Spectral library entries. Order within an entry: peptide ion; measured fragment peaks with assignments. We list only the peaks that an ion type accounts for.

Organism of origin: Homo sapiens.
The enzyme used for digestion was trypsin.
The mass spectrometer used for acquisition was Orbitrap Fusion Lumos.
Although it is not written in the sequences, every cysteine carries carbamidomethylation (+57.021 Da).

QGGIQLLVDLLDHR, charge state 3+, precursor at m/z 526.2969
175.12;26 (y1)
312.18;91 (y2)
327.19;28 (y5++)
425.23;24 (y7-H2O++)
434.24;27 (y7++)
466.24;34 (b5-H2O)
540.28;30 (y4)
579.33;44 (b6-H2O)
602.84;30 (y10-NH3++)
653.37;32 (y5)
768.40;100 (y6)
867.47;75 (y7)
980.56;25 (y8)
Assignment confidence: high

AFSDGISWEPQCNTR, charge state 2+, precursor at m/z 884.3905
159.09;4 (Imm-W)
175.12;6 (y1)
191.12;17 (a2)
219.11;9 (b2)
226.12;3 (internal PQ)
235.11;2 (internal FS)
260.09;8 (internal SDG)
274.12;3 (internal SW)
276.17;3 (y2)
288.13;2 (b3-H2O)
306.15;4 (b3)
337.15;3 (internal EPQ-H2O)
350.13;3 (internal FSD)
355.16;3 (internal EPQ)
373.18;5 (y3-NH3)
386.15;3 (internal PQC)
390.21;5 (y3)
403.16;5 (b4-H2O)
421.17;3 (b4)
450.20;3 (a5)
460.19;5 (b5-H2O)
478.19;8 (b5)
550.24;6 (y4)
573.27;5 (b6-H2O)
678.30;5 (b7)
758.32;10 (y6-NH3)
775.35;100 (y6)
886.38;4 (y7-H2O)
904.39;33 (y7)
1090.47;32 (b10)
1159.50;4 (y9-H2O)
1160.48;5 (y9-NH3)
1177.50;81 (y9)
1290.59;6 (y10)
1347.61;8 (y11)
1549.65;8 (y13)
Assignment confidence: high

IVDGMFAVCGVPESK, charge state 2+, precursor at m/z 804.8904
185.16;37 (a2)
213.16;18 (b2)
234.14;29 (y2)
460.24;100 (y4)
776.36;35 (y7)
875.43;17 (y8)
946.48;19 (y9)
1093.55;28 (y10)
Assignment confidence: high

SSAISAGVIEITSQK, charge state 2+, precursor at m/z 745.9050
129.10;7 (y1-H2O)
147.11;6 (y1)
157.06;21 (b2-H2O)
157.13;12 (internal AI-CO)
173.13;8 (internal IS-CO)
175.07;6 (b2)
185.13;6 (internal AI)
201.12;8 (internal IS)
215.14;12 (internal IT)
228.10;94 (b3-H2O)
246.11;31 (b3)
258.14;7 (y2-NH3)
272.16;7 (internal SAI)
275.17;5 (y2)
315.17;9 (internal SAGV)
331.20;19 (a4)
359.19;8 (b4)
362.20;19 (y3)
399.22;6 (internal GVIE)
446.23;6 (b5)
463.25;38 (y4)
576.33;20 (y5)
705.38;24 (y6)
818.46;39 (y7)
917.53;13 (y8)
974.55;67 (y9)
1045.59;33 (y10)
1115.60;6 (y11-NH3)
1132.62;100 (y11)
1245.70;9 (y12)
Assignment confidence: high

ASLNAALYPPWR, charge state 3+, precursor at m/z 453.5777
136.08;86 (Imm-Y)
175.12;11 (y1)
254.15;8 (b3-H2O)
278.16;39 (y4++)
439.23;9 (b5-H2O)
441.22;7 (y3-NH3)
457.24;10 (b5)
458.25;52 (y3)
511.25;8 (b6-NH3)
538.28;9 (y4-NH3)
555.30;100 (y4)
718.36;22 (y5)
831.45;10 (y6)
Assignment confidence: high